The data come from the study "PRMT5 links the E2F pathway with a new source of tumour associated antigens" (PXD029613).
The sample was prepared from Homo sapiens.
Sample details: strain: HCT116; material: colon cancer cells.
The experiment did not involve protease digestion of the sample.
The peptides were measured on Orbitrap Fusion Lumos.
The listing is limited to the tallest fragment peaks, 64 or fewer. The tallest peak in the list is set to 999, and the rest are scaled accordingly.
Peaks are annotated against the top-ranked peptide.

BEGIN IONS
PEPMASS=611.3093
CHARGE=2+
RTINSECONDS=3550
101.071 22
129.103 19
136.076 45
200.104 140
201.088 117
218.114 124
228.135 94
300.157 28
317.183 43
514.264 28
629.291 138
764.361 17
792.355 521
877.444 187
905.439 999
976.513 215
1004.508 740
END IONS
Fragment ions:
218.114	y2 +QA
317.183	y3 +V
514.264	b4
629.291	b5 +D
792.355	b6 +Y
905.439	b7 +I
1004.508	b8 +V
200.104	y2-H2O
201.088	y2-NH3
300.157	y3-NH3
764.361	a6
877.444	a7
976.513	a8
228.135	VQ internal
101.071	imm Q
136.076	imm Y
Best candidate: REIDDYIVQA - 99%
Mods: none
Calculated mass: 1220.6037 Da
Mass error: +0.3 ppm
Explained intensity: 99%
Cleavages seen: 5 of 9
Neutral mass: 1220.604 Da